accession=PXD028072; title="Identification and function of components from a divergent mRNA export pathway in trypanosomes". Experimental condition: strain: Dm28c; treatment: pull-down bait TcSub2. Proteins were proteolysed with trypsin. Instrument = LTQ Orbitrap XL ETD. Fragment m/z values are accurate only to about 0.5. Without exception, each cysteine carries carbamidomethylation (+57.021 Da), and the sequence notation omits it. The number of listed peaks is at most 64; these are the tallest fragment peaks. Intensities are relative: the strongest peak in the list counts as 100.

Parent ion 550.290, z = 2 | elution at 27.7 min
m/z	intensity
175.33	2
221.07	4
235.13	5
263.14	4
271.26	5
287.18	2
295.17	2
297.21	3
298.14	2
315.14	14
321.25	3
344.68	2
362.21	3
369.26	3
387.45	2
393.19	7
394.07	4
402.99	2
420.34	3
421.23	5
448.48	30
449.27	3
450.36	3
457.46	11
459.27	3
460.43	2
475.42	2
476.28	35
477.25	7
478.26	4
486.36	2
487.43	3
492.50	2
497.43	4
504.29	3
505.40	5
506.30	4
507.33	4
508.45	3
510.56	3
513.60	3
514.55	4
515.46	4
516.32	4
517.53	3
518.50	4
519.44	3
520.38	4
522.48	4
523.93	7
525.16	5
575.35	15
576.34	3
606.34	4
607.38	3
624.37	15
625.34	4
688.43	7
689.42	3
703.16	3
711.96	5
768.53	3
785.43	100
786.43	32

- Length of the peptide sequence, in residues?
  It contains 10 residues.

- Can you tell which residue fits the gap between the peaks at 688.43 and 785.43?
  The difference is 97.00, which corresponds to proline (P), residue mass 97.05.

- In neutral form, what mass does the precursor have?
  Taking the proton mass 1.00728 off the m/z and then multiplying by 2 gives 1098.565 Da.

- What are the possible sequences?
  ADQPLVNNTK, firm, 99%

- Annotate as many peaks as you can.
  287.18 a(3)+; 297.21 b(3)-H2O+; 315.14 b(3)+; 362.21 y(3)+; 448.48 y(8)-H2O++; 457.46 y(8)++; 459.27 y(4)-NH3+; 476.28 y(4)+; 477.25 y(4)+ isotope; 575.35 y(5)+; 576.34 y(5)+ isotope; 606.34 b(6)-H2O+; 624.37 b(6)+; 625.34 b(6)+ isotope; 688.43 y(6)+; 689.42 y(6)+ isotope; 785.43 y(7)+; 786.43 y(7)+ isotope

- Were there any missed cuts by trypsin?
  None.

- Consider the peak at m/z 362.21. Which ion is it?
  m/z 362.21 is labelled y(3)+, which refers to the last 3 residues (NTK), charge 1+.

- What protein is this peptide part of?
  Uncharacterized protein (TCDM_01305, V5BUH4), residues 45 to 54.